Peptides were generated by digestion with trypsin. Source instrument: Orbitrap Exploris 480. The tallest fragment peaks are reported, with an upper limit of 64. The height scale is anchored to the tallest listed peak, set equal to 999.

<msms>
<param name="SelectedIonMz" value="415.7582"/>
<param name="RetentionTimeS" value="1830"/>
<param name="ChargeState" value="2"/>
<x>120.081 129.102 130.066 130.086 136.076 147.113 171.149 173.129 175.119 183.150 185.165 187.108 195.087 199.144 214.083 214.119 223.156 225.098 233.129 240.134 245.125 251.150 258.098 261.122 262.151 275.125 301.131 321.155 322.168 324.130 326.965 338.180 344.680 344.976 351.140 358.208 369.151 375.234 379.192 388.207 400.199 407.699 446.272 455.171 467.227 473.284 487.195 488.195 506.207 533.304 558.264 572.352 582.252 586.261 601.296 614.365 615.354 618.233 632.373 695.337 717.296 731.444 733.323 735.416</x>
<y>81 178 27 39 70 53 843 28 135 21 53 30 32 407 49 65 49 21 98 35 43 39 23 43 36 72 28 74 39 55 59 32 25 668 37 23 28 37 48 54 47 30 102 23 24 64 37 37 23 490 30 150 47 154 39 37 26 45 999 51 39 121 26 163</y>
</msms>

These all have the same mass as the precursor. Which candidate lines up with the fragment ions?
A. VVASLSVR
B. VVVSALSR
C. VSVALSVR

The answer is B.

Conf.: confident, 99%
Fragment annotation: 632.373 [y6+], 171.149 [a2+], 533.304 [y5+], 199.144 [b2+], 175.119 [y1+], 731.444 [y7+], 446.272 [y4+], 245.125 [y2-NH3+], 614.365 [y6-H2O+], 375.234 [y3+], 262.151 [y2+], 187.108 [internal-VS], 358.208 [y3-NH3+]